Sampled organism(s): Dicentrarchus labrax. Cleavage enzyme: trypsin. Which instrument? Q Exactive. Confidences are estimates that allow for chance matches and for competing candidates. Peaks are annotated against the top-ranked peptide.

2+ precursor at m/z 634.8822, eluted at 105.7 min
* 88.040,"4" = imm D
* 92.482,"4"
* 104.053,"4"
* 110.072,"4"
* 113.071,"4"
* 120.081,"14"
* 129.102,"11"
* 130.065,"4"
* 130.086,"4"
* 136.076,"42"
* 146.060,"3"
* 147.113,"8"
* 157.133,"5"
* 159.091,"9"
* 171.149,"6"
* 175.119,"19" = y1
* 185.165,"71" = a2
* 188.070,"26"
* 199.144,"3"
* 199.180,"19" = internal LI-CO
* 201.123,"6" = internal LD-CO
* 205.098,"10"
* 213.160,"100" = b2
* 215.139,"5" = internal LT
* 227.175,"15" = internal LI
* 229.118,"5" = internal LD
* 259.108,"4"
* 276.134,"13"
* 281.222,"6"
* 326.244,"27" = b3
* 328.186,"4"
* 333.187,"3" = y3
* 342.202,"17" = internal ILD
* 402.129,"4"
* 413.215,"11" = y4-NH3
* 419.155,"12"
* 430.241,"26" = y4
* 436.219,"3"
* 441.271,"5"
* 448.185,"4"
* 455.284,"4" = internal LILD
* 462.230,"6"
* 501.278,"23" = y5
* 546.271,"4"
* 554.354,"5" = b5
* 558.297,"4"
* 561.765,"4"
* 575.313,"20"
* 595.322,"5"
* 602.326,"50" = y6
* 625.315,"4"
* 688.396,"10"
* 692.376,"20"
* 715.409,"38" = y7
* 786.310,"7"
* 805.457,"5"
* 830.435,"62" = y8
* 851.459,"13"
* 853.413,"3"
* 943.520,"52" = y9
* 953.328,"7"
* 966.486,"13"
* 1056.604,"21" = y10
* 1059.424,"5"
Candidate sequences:
- VLILDLTAPSAR | 99%
Mods: none | Calculated mass: 1267.7500 Da | Explained intensity: 63% | Cleavages seen: 9 of 11 | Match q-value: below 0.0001 | From protein: Thioredoxin reductase 1, cytoplasmic (LOC127358961, A0A8P4K6V0) | Residues: 48-59 | Organism: Dicentrarchus labrax | Precursor neutral mass: 1267.750 Da | Order taken from the database: V1-L2, S10-A11